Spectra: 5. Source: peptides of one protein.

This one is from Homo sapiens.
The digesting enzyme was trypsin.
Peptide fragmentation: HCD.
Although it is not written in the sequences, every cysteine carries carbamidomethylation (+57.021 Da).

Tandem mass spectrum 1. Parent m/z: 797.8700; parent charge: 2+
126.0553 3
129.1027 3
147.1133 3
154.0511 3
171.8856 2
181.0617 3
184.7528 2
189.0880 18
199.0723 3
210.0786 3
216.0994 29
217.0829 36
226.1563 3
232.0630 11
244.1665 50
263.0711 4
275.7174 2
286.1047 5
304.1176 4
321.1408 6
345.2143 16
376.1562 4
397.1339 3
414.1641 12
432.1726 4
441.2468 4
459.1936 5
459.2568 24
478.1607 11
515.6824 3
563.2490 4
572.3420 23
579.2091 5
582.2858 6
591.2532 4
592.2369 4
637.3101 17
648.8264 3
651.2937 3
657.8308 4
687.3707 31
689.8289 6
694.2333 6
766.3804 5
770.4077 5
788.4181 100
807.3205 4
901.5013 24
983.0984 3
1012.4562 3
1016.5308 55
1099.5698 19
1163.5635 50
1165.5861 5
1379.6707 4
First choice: SESQM[Oxidation]DITDINTPK (confidence 0.99)
Assignments: 147.1133 = y(1) | 244.1665 = y(2) | 345.2143 = y(3) | 459.2568 = y(4) | 572.3420 = y(5) | 687.3707 = y(6) | 788.4181 = y(7) | 901.5013 = y(8) | 1016.5308 = y(9) | 1163.5635 = y(10) | 582.2858 = y(10) 2+ | 689.8289 = y(12) 2+ | 217.0829 = b(2) | 304.1176 = b(3) | 432.1726 = b(4) | 579.2091 = b(5) | 694.2333 = b(6) | 807.3205 = b(7) | 129.1027 = y(1)-H2O | 226.1563 = y(2)-H2O | 441.2468 = y(4)-H2O | 770.4077 = y(7)-H2O | 1099.5698 = y(10)-CH4SO | 637.3101 = y(11)-H2O 2+ | 657.8308 = y(12)-CH4SO 2+ | 199.0723 = b(2)-H2O | 286.1047 = b(3)-H2O | 414.1641 = b(4)-H2O | 189.0880 = a(2) | 216.0994 = internal SQ | 263.0711 = internal M[Oxidation]D | 376.1562 = internal M[Oxidation]DI | 478.1607 = internal SQM[Oxidation]D

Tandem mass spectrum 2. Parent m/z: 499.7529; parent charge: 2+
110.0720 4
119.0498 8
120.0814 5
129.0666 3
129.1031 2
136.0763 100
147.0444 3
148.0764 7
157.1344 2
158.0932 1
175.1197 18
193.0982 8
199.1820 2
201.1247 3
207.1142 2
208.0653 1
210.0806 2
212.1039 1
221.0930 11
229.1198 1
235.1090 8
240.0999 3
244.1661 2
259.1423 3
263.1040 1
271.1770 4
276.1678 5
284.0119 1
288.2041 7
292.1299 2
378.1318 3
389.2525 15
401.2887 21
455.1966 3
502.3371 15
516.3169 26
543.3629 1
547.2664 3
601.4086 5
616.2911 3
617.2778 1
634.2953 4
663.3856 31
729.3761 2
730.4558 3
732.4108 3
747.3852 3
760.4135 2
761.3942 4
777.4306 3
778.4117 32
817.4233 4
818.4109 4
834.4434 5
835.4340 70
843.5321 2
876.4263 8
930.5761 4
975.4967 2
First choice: YGN[Deamidated]FDILR (confidence 0.99)
Assignments: 175.1197 = y(1) | 288.2041 = y(2) | 401.2887 = y(3) | 516.3169 = y(4) | 663.3856 = y(5) | 778.4117 = y(6) | 835.4340 = y(7) | 221.0930 = b(2) | 158.0932 = y(1)-NH3 | 271.1770 = y(2)-NH3 | 817.4233 = y(7)-H2O | 818.4109 = y(7)-NH3 | 193.0982 = a(2) | 201.1247 = internal DI-CO | 229.1198 = internal DI | 235.1090 = internal N[Deamidated]F-CO | 263.1040 = internal N[Deamidated]F | 378.1318 = internal N[Deamidated]FD | 120.0814 = Imm-F | 136.0763 = Imm-Y

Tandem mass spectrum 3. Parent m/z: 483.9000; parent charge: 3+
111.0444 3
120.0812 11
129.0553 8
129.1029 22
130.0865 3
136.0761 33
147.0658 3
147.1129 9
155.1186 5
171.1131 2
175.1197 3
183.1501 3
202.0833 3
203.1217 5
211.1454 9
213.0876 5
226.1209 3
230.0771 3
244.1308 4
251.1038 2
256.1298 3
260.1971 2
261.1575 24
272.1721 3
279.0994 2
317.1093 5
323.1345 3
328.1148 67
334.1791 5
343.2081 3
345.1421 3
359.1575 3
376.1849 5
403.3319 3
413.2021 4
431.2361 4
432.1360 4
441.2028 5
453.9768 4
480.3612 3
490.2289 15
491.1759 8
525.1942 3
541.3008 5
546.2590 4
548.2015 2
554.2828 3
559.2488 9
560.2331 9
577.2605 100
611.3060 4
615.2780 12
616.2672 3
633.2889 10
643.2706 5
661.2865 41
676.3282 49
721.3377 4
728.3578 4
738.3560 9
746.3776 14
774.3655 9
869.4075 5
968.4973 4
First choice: IGYPDDIVSNDNK (confidence 0.90)
Assignments: 147.1129 = y(1) | 261.1575 = y(2) | 376.1849 = y(3) | 490.2289 = y(4) | 577.2605 = y(5) | 676.3282 = y(6) | 171.1131 = b(2) | 334.1791 = b(3) | 431.2361 = b(4) | 546.2590 = b(5) | 661.2865 = b(6) | 774.3655 = b(7) | 129.1029 = y(1)-H2O | 130.0865 = y(1)-NH3 | 244.1308 = y(2)-NH3 | 359.1575 = y(3)-NH3 | 559.2488 = y(5)-H2O | 560.2331 = y(5)-NH3 | 643.2706 = b(6)-H2O | 633.2889 = a(6) | 746.3776 = a(7) | 202.0833 = internal SN | 213.0876 = internal PD | 230.0771 = internal ND | 317.1093 = internal SND | 328.1148 = internal PDD | 441.2028 = internal PDDI | 136.0761 = Imm-Y

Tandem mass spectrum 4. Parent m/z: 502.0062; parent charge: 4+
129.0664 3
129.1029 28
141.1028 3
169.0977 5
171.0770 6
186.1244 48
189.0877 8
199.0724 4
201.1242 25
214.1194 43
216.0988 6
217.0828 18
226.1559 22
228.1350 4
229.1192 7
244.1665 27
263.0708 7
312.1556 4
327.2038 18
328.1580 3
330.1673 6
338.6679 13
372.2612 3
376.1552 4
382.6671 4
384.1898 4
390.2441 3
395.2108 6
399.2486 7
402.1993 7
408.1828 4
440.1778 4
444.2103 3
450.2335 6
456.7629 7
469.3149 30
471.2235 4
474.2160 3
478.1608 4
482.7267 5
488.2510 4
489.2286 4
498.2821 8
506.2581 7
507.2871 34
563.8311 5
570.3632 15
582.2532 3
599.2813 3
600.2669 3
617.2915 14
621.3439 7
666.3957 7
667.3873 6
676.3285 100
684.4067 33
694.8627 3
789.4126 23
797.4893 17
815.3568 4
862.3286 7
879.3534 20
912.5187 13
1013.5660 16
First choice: GKSESQM[Oxidation]DITDINTPKPK (confidence 0.99)
Assignments: 244.1665 = y(2) | 372.2612 = y(3) | 469.3149 = y(4) | 570.3632 = y(5) | 684.4067 = y(6) | 797.4893 = y(7) | 399.2486 = y(7) 2+ | 912.5187 = y(8) | 456.7629 = y(8) 2+ | 1013.5660 = y(9) | 507.2871 = y(9) 2+ | 563.8311 = y(10) 2+ | 621.3439 = y(11) 2+ | 694.8627 = y(12) 2+ | 506.2581 = y(13) 3+ | 186.1244 = b(2) | 402.1993 = b(4) | 489.2286 = b(5) | 617.2915 = b(6) | 382.6671 = b(7) 2+ | 879.3534 = b(8) | 440.1778 = b(8) 2+ | 129.1029 = y(1)-H2O | 226.1559 = y(2)-H2O | 666.3957 = y(6)-H2O | 390.2441 = y(7)-H2O 2+ | 498.2821 = y(9)-H2O 2+ | 169.0977 = b(2)-NH3 | 384.1898 = b(4)-H2O | 471.2235 = b(5)-H2O | 599.2813 = b(6)-H2O | 600.2669 = b(6)-NH3 | 815.3568 = b(8)-CH4SO | 862.3286 = b(8)-NH3 | 189.0877 = internal SE-CO | 199.0724 = internal SE-H2O | 201.1242 = internal DI-CO | 216.0988 = internal SQ | 217.0828 = internal SE | 228.1350 = internal IN | 229.1192 = internal DI | 263.0708 = internal M[Oxidation]D | 312.1556 = internal DIT-H2O | 327.2038 = internal TPK | 330.1673 = internal DIT | 376.1552 = internal M[Oxidation]DI | 444.2103 = internal TDIN | 478.1608 = internal SQM[Oxidation]D

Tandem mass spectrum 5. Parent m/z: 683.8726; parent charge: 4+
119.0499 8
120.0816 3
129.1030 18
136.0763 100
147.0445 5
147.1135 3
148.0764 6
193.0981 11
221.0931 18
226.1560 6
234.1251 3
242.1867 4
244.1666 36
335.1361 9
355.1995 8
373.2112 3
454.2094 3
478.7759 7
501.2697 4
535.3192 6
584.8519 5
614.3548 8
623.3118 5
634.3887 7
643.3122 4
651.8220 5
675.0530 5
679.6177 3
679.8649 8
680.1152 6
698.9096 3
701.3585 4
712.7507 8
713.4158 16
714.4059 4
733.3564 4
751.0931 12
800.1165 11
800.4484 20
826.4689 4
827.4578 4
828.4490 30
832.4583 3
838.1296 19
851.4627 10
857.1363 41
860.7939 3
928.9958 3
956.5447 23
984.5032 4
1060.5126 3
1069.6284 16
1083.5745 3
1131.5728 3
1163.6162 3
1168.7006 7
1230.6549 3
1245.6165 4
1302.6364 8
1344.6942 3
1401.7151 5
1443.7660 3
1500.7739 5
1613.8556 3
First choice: YGNFDILRDELEVVLKDVLQEPK (confidence 0.99)
Assignments: 147.1135 = y(1) | 244.1666 = y(2) | 373.2112 = y(3) | 501.2697 = y(4) | 614.3548 = y(5) | 713.4158 = y(6) | 828.4490 = y(7) | 956.5447 = y(8) | 478.7759 = y(8) 2+ | 1069.6284 = y(9) | 535.3192 = y(9) 2+ | 1168.7006 = y(10) | 584.8519 = y(10) 2+ | 634.3887 = y(11) 2+ | 698.9096 = y(12) 2+ | 675.0530 = y(17) 3+ | 712.7507 = y(18) 3+ | 751.0931 = y(19) 3+ | 800.1165 = y(20) 3+ | 838.1296 = y(21) 3+ | 857.1363 = y(22) 3+ | 221.0931 = b(2) | 335.1361 = b(3) | 733.3564 = b(12) 2+ | 129.1030 = y(1)-H2O | 226.1560 = y(2)-H2O | 355.1995 = y(3)-H2O | 193.0981 = a(2) | 679.6177 = precursor-NH3 4+ | 242.1867 = internal LK | 120.0816 = Imm-F | 136.0763 = Imm-Y | 679.8649 = precursor-NH3 4+ isotope | 680.1152 = precursor-NH3 4+ 2nd isotope | 800.4484 = y(20) 3+ isotope

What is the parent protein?
Neprilysin (MME, P08473).

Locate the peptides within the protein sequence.
GKSESQMDITDINTPKPK (2-19), SESQMDITDINTPK (4-17), YGNFDILR (104-111), YGNFDILRDELEVVLKDVLQEPK (104-126), IGYPDDIVSNDNK (480-492).

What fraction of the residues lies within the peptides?
7% of the sequence (54 out of 750 residues).